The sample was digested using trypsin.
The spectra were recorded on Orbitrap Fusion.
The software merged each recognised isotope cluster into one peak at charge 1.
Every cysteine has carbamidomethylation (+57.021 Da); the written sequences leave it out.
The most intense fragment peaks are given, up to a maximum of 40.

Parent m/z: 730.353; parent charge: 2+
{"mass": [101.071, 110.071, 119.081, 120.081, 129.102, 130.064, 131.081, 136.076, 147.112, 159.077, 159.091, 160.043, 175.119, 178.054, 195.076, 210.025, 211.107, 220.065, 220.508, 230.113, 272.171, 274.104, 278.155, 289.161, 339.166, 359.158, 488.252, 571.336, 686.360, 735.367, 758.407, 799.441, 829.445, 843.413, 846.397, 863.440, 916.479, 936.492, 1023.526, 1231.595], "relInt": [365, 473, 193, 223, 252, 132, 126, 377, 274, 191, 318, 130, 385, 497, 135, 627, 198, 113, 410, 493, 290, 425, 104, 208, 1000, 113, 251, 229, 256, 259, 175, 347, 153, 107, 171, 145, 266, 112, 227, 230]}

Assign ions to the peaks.
175.119 y_1
272.171 y_2
571.336 y_4
686.360 y_5
799.441 y_6
936.492 y_7
1023.526 y_8
159.077 b_2
274.104 b_3
131.081 a_2
110.071 imm(H)
136.076 imm(Y)
159.091 imm(W)

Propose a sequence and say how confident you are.
SADYSHLDWIPR
Estimated probability: 99%

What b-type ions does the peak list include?
b2 and b3.